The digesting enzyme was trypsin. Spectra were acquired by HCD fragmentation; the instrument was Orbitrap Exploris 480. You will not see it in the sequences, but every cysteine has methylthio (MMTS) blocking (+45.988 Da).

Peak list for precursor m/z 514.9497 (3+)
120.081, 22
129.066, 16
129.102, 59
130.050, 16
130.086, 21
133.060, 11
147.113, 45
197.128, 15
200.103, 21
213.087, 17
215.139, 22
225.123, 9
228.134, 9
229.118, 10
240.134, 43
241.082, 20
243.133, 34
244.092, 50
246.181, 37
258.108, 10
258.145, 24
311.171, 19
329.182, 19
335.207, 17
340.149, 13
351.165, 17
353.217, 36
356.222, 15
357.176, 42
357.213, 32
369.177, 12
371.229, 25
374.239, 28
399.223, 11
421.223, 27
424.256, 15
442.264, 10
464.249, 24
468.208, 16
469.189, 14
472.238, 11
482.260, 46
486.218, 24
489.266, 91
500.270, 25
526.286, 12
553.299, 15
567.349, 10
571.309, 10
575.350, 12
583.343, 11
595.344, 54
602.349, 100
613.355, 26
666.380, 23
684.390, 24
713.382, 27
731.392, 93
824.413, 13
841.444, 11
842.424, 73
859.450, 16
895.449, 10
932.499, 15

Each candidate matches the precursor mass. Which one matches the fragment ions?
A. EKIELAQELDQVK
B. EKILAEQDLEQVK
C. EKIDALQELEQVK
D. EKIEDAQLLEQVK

Answer A: EKIELAQELDQVK.

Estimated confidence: almost certain
Fragment ions:
y1-H2O: 129.102
y1-NH3: 130.086
y1: 147.113
int. AQ: 200.103
int. IE-CO: 215.139
int. IE-H2O: 225.123
int. QV: 228.134
int. LD: 229.118
b2-H2O: 240.134
int. IE: 243.133
int. DQ: 244.092
y2: 246.181
int. QE: 258.108
b2: 258.145
b3-H2O: 353.217
int. LDQ: 357.176
y3-NH3: 357.213
b3: 371.229
y3: 374.239
y7-H2O 2+: 421.223
y4-NH3: 472.238
b4-H2O: 482.260
int. QELD: 486.218
y4: 489.266
b4: 500.270
b5-H2O: 595.344
y5: 602.349
b5: 613.355
b6-H2O: 666.380
b6: 684.390
y6-H2O: 713.382
y6: 731.392
y7-H2O: 841.444
y7-NH3: 842.424
y7: 859.450